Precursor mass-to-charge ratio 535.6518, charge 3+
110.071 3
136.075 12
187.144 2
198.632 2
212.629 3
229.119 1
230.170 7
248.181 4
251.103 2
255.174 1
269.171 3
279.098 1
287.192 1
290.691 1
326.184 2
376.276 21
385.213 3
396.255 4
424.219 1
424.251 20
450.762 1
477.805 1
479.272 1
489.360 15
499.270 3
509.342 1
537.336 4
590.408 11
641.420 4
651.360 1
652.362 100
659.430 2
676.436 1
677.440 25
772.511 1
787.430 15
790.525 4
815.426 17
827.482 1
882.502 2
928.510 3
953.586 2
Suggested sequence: (tmt)-GHLDYLSTLK(tmt)
Estimated confidence: confident, 99%
Other contenders: none
Modifications: a TMT 6/10/11-plex tag on the N-terminus and a TMT 6/10/11-plex tag on K10; Monoisotopic mass: 1603.9339 Da; Precursor mass error: -0.2 ppm; Matched intensity: 90%; Bond coverage: 9 of 9; Residues the ladder does not order: none
Labelled peaks:
652.362: b4
677.440: y4
376.276: y1
424.251: b2
815.426: b5
489.360: y2
787.430: a5
136.075: Imm-Y
590.408: y3
230.170: intact tag
537.336: b3
396.255: a2
790.525: y5
212.629: b2^2
928.510: b6
499.270: b7-H2O^2
269.171: b3^2
110.071: Imm-H
659.430: y4-H2O
953.586: y6
251.103: int(DY-CO)
287.192: b1
772.511: y5-H2O
229.119: int(LD)
509.342: a3
279.098: int(DY)

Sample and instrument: Sample from Canis lupus familiaris. Conditions of this sample: strain: MDCK-II. Proteins were digested with trypsin. The instrument in this experiment was Orbitrap Fusion Lumos.